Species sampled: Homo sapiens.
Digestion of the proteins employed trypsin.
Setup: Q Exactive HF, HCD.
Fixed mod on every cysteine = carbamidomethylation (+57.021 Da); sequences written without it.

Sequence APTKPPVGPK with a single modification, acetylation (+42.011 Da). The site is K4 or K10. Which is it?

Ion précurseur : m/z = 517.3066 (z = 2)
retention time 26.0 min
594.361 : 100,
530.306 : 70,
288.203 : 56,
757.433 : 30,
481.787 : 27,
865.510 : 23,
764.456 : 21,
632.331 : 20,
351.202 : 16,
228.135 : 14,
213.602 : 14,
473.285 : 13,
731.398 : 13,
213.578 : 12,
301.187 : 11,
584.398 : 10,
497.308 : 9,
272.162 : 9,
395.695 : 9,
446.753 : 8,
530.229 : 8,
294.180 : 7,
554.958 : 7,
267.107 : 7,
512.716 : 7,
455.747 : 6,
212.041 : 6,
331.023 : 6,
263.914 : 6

y3 at 301.187, y5 at 497.308 and y6 at 594.361: consistent with K4, not with K10. Site assignment: K4 (APTK[+42.0106]PPVGPK).

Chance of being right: 99%
Interpreted peaks:
- y6, 594.361
- y9(2+), 481.787
- y8, 865.510
- internal-PPVG, 351.202
- y3, 301.187
- y5, 497.308
- internal-PPV, 294.180